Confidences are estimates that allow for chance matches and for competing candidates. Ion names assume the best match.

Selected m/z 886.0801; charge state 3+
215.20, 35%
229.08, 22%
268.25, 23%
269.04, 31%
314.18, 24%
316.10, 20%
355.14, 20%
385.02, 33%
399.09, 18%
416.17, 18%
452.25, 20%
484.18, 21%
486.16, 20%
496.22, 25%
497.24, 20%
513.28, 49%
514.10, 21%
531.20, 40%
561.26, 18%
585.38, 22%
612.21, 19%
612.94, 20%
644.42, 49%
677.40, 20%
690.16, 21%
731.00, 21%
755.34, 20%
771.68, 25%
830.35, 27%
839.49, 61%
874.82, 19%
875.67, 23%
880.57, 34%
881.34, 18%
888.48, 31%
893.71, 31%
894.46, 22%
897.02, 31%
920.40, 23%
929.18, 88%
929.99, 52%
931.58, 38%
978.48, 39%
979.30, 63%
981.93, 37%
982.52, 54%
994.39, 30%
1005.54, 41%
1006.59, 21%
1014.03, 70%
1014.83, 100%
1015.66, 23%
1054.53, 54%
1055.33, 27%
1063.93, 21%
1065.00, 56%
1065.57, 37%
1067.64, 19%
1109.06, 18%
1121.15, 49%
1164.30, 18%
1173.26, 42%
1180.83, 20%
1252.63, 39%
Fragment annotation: 229.08: y2-NH3; 416.17: b4 or y4; 513.28: b5-H2O or y5-NH3; 531.20: b5; 612.21: b6-H2O; 644.42: y6; 771.68: y14++; 880.57: y8; 893.71: y16++; 929.18: y17++; 978.48: y18++; 994.39: y9; 1014.03: y19++; 1063.93: b20++ or y20++; 1121.15: y21++ or b21++; 1180.83: y11
Possible identities:
- EGTQDVAVADEVM[Oxidation]DSVNHVNNAVAR	99%
Modifications: oxidation on M13; Chemical formula: C107H174N34O43S; Theoretical neutral mass: 2655.2195 Da; Precursor mass error: -0.4 ppm; Matched intensity: 29%; Bonds covered: 10 of 24; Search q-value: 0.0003; Measured neutral mass: 2655.218 Da; Residues the ladder does not order: E1-D5, D10-E11, V12-D14, S15-V16, H18-V19, N20-R25

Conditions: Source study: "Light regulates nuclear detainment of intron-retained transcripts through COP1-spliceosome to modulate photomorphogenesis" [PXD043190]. The sample was sourced from Arabidopsis thaliana. Experimental condition: genotype: DCS5 overexpression (YFP tag); treatment: immunoprecipitation bait DCS5 (YFP tag). Proteolysis was carried out with trypsin. Fragmentation: HCD; instrument: Orbitrap Fusion. Fragment masses are of low resolution, good to about 0.5 m/z.